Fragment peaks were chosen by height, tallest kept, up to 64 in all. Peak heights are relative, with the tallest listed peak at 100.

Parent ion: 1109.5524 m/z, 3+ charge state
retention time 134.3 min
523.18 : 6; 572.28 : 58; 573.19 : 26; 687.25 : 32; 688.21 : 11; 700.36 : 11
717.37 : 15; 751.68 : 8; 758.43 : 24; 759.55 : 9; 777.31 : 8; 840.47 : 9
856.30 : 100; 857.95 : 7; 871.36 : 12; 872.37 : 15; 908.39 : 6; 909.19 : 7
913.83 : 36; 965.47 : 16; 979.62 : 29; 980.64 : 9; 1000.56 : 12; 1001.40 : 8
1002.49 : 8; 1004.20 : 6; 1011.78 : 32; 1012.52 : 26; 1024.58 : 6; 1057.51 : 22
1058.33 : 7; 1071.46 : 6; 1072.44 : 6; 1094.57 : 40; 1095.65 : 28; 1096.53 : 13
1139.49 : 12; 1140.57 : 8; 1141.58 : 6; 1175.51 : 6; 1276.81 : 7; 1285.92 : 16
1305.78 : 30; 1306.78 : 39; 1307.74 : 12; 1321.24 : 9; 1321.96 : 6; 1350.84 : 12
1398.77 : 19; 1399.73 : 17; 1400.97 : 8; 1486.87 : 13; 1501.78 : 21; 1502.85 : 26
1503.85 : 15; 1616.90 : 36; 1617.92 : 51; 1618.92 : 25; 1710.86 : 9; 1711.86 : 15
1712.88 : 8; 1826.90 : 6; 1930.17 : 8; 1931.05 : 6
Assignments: [(572.28, "y5"), (687.25, "y6 +D"), (758.43, "y7 +A"), (871.36, "y8 +I"), (1000.56, "y9 +E"), (1071.46, "y10 +A"), (1398.77, "y13 +PET"), (1710.86, "y16 +PQS"), (856.30, "y16(2+)"), (913.83, "y17(2+) +D"), (1011.78, "y19(2+) +PV"), (777.31, "b5"), (908.39, "b6 +M"), (979.62, "b7 +A"), (1094.57, "b8 +D"), (1305.78, "b10 +PN"), (1501.78, "b12 +PV"), (751.68, "b12(2+)"), (1616.90, "b13 +D"), (965.47, "b16(2+) +PQS"), (1002.49, "y19-H2O(2+)"), (573.19, "y5 isotope"), (688.21, "y6 isotope"), (980.64, "b7 isotope"), (1001.40, "y9 isotope"), (1095.65, "b8 isotope"), (1399.73, "y13 isotope")]
Proposed peptide: (+229.16)-AIYSLMADPNPVDPQSPETAEIADPATQR, probability 0.99
PTMs: a TMT 6/10/11-plex tag on the N-terminus; Chemical formula: C141[13C]4H229N36[15N]O50S; Matched intensity: 57%; Cleavages seen: 14 of 28; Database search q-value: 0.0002

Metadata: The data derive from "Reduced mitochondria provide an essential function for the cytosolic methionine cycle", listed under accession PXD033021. This sample is of Paratrimastix pyriformis origin. Experimental condition: material: cells; tmt channels: differential centrifugation subcellular fractions (LOPIT). Digest: trypsin. Acquired on Orbitrap Fusion with CID. Low-resolution MS/MS; allow 0.5 m/z on fragment masses.